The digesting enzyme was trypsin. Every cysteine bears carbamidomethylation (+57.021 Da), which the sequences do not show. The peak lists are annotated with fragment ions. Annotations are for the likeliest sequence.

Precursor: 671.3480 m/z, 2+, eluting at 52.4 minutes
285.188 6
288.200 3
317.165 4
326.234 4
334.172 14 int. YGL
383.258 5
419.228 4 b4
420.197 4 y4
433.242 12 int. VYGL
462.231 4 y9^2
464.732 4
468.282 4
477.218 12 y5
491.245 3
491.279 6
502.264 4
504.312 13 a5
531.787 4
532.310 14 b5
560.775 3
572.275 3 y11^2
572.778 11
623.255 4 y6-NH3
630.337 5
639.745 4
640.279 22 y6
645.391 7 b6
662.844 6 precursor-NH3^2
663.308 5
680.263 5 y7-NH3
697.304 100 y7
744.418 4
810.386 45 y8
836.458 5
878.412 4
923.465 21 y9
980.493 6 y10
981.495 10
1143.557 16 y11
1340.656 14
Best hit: VVYGLIGYGGMGR
Certainty: very high
Elemental formula: C61H96N16O16S
Monoisotopic mass: 1340.6911 Da
Precursor mass error: -7.2 ppm
Cleavages seen: 8 of 12
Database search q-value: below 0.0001